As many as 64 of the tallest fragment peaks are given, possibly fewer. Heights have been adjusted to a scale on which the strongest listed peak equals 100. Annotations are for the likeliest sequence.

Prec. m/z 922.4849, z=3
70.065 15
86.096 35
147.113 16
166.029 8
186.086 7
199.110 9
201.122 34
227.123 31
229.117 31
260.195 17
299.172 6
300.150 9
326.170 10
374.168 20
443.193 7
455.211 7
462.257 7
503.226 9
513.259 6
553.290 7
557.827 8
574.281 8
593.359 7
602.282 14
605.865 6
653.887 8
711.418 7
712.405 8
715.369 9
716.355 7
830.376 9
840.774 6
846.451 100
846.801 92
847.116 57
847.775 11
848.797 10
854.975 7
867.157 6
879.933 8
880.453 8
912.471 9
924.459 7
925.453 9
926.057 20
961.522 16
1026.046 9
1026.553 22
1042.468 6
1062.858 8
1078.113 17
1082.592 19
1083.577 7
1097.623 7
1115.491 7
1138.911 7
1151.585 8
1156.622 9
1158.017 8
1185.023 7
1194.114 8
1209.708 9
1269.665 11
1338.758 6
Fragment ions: y1 (147.113), y2 (260.195), y4 (462.257), y6 (712.405), y11 (1209.708), y12 (1338.758), y18²⁺ (961.522), y19²⁺ (1026.046), y20²⁺ (1082.592), y23³⁺ (846.451), b2 (229.117), b3 (326.170), b4 (455.211), b5 (602.282), b6 (715.369), b8-H2O (925.453), a2 (201.122), a5 (574.281), internal LAN (299.172), internal PEF (374.168), imm(P) (70.065), imm(L/I) (86.096), y19²⁺ 13C (1026.553)
Plausible peptides:
  DLPEFIEVDLANAEIGTIIHLSDLK (0.99)
Mods: none; Chemical formula: C125H201N29O41; Calculated mass: 2764.4535 Da; Explained intensity: 46%; Protein's organism: Pseudomonas putida; Residues whose order the peaks leave open: D1-L2, V8-A13, I15-I19, H20-L21, S22-D23

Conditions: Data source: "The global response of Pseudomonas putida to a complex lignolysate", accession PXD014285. The analysed material came from Pseudomonas putida KT2440. Sample conditions: strain: KT2440; material: cell pellet; time: 10 hours. Proteolytic enzyme: trypsin. Instrument = 6550 iFunnel Q-TOF LC/MS.